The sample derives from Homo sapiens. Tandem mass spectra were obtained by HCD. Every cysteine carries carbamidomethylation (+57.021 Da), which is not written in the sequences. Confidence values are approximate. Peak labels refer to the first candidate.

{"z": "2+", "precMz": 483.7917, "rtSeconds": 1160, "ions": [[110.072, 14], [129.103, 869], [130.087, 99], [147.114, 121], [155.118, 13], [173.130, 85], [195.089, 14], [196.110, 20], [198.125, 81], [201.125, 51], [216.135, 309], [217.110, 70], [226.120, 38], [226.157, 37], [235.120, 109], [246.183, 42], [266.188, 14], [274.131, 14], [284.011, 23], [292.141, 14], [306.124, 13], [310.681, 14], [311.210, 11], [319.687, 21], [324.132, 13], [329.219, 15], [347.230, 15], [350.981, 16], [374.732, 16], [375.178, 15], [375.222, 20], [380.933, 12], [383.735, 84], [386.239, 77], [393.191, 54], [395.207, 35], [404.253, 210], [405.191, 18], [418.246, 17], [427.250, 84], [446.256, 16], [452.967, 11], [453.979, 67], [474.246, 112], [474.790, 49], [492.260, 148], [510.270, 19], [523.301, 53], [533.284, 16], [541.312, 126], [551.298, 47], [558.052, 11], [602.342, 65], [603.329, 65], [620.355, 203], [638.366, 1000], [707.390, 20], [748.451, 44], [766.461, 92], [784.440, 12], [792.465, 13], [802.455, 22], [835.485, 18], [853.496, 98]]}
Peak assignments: 147.114: y1+ | 246.183: y2+ | 347.230: y3+ | 404.253: y4+ | 541.312: y5+ | 638.366: y6+ | 319.687: y6++ | 766.461: y7+ | 383.735: y7++ | 853.496: y8+ | 427.250: y8++ | 201.125: b2+ | 329.219: b3+ | 620.355: b6+ | 310.681: b6++ | 129.103: y1-H2O+ | 130.087: y1-NH3+ | 386.239: y4-H2O+ | 523.301: y5-H2O+ | 748.451: y7-H2O+ | 374.732: y7-H2O++ | 375.222: y7-NH3++ | 835.485: y8-H2O+ | 418.246: y8-H2O++ | 311.210: b3-H2O+ | 602.342: b6-H2O+ | 603.329: b6-NH3+ | 802.455: b8-H2O+ | 173.130: a2+ | 474.790: precursor-H2O++ | 195.089: internal-HG | 198.125: internal-SK-H2O | 216.135: internal-SK | 226.157: internal-KP | 235.120: internal-PH | 292.141: internal-PHG | 393.191: internal-PHGT | 395.207: internal-HGTV | 492.260: internal-PHGTV | 110.072: H immonium
Match: LSKPHGTVK (99%)
Modified residues: none
Molecular formula: C43H75N13O12
Theoretical neutral mass: 965.5658 Da
Mass error: +3.1 ppm
Explained intensity: 88%
From protein: Aspartate--tRNA ligase, mitochondrial (DARS2, Q6PI48)
Position in protein: 360-368
Precursor neutral mass: 965.569 Da